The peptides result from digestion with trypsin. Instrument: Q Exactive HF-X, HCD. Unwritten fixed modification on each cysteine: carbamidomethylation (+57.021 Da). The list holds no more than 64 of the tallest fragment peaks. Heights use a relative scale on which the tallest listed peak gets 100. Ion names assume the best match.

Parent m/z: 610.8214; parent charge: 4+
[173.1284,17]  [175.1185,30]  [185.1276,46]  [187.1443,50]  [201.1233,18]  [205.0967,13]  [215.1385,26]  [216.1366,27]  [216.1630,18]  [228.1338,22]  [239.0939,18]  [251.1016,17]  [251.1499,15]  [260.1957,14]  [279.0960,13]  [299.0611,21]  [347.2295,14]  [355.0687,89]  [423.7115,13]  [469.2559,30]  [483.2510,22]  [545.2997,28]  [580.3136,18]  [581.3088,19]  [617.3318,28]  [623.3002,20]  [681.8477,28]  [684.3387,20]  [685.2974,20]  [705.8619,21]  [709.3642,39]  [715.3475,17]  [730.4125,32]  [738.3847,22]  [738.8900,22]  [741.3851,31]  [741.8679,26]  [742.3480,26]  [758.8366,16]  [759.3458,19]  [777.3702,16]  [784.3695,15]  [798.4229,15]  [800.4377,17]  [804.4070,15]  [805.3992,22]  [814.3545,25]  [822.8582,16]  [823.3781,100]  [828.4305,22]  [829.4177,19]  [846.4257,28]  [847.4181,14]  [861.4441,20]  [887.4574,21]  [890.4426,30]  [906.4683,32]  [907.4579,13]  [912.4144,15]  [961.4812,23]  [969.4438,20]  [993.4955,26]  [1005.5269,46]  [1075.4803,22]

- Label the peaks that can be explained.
  175.12 y(1)
580.31 y(4)
709.36 y(5)
846.43 y(6)
423.71 y(6)^2
681.85 y(11)^2
738.38 y(12)^2
715.35 b(6)
828.43 b(7)
483.25 b(8)^2
705.86 b(12)^2
741.39 b(13)^2
800.44 a(7)
738.89 y(12)^2 13C

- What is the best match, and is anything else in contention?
  FDRPAQLHLGFQALHEYNKR [99%]

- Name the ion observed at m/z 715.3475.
  It is b(6) at m/z 715.3475: the first 6 residues (FDRPAQ), charge 1+.

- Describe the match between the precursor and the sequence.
  Using the theoretical m/z of 610.8213, one obtains an error of +0.2 ppm.